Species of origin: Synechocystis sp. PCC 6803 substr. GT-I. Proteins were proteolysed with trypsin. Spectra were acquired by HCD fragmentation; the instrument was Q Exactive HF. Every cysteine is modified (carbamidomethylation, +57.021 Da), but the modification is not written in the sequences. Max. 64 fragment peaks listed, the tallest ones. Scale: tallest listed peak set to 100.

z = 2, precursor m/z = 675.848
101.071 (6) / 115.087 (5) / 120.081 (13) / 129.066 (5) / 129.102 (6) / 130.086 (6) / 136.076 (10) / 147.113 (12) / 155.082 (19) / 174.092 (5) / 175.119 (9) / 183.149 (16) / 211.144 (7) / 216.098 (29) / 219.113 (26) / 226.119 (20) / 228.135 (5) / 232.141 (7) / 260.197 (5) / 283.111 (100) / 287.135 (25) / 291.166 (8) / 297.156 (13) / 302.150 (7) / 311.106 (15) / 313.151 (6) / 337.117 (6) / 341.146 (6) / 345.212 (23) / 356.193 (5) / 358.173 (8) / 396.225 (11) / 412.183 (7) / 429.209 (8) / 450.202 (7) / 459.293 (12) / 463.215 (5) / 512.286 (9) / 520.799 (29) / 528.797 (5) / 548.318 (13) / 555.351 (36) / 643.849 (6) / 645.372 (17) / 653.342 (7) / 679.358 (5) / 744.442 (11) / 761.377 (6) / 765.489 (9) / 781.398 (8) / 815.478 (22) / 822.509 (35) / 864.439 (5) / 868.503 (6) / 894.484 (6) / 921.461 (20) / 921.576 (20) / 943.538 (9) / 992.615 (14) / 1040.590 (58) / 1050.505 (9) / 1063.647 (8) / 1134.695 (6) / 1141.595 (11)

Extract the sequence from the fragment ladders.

The precursor at m/z 675.848, charge 2+, has a neutral mass of 1349.681 Da.

Series: y; read from: C-terminus; start: water plus a proton (19.018):
y1 147.113: +128.095 = K
y2 260.197: +113.084 = L/I
y4 459.293: +199.096 = a gap consistent with A + Q
y5 645.372: +186.079 = W
y6 744.442: +99.070 = V
y7 815.478: +71.036 = A
y8 943.538: +128.060 = Q
y9 1040.590: +97.052 = P
From the final y ion to the full peptide (MH+): 310.10 = a gap consistent with M(+15.99) + Y

That gives [310.10 Da]PQAVW[199.096 Da]LK; these steps do not settle the rest. Leu and Ile weigh the same, so both are written L.

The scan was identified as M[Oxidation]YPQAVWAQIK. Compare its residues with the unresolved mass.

310.10 = M[Oxidation]Y (calculated 310.099)
199.096 = AQ (calculated 199.096)
The peptide's calculated mass is 1349.680 Da.

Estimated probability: 99%
Matched peaks: a2 = 283.11, y9 = 1040.59, y9++ = 520.80, y7 = 815.48, y5 = 645.37, b2 = 311.11, internal-PQA = 297.16, y4 = 459.29, y1 = 147.11, y6 = 744.44, internal-PQAV = 396.23, imm(Y) = 136.08, y8 = 943.54, y9-NH3++ = 512.29, internal-PQAVWA = 653.34, imm(Q) = 101.07, parent-CH4SO++ = 643.85, y1-H2O = 129.10, y1-NH3 = 130.09, y2 = 260.20